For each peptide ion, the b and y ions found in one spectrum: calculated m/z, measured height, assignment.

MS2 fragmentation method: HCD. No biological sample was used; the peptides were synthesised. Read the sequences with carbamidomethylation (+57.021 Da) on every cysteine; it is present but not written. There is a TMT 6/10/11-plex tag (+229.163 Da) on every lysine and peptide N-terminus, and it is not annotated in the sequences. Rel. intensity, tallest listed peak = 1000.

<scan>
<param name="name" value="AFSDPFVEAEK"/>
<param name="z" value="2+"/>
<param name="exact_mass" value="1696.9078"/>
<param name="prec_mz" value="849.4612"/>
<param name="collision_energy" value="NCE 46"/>
<Mz>301.207 376.276 448.276 505.318 535.308 576.355 650.335 705.398 747.387 804.466 894.456 951.535 993.524 1048.588</Mz>
<rel_int>840 380 360 130 210 190 1000 120 70 60 120 20 20 70</rel_int>
<assignment>"b1" "y1" "b2" "y2" "b3" "y3" "b4" "y4" "b5" "y5" "b6" "y6" "b7" "y7"</assignment>
</scan>

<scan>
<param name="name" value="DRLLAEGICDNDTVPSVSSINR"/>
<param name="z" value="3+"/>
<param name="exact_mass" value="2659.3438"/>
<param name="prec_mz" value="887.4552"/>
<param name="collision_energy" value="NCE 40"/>
<Mz>175.119 251.153 289.162 345.197 399.755 402.246 430.235 464.277 489.278 492.787 501.298 549.329 576.310 614.382 629.345 675.378 686.858 727.466 743.880 762.410 798.503 801.393 851.917 859.463 927.546 958.532 984.568 1059.579 1097.652 1174.606 1288.649 1372.709 1486.752 1601.779</Mz>
<rel_int>230 30 50 70 30 20 40 160 60 180 40 70 150 20 90 100 360 40 110 250 40 470 40 1000 110 140 190 140 80 50 50 70 30 50</rel_int>
<assignment>"y1" "b2++" "y2" "b1" "b5++" "y3" "y8++" "b6++" "y4" "b7++" "b2" "b8++" "y5" "b3" "b9++" "y6" "b10++" "b4" "b11++" "y7" "b5" "b12++" "b13++" "y8" "b6" "y9" "b7" "y10" "b8" "y11" "y12" "b10" "b11" "b12"</assignment>
</scan>

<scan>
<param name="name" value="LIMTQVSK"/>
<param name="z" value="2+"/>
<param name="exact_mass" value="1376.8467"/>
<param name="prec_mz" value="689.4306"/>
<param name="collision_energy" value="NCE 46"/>
<Mz>343.254 376.276 456.338 463.308 562.376 587.379 688.427 690.435 791.482 816.485 922.523</Mz>
<rel_int>1000 190 460 260 100 210 90 40 50 80 40</rel_int>
<assignment>"b1" "y1" "b2" "y2" "y3" "b3" "b4" "y4" "y5" "b5" "y6"</assignment>
</scan>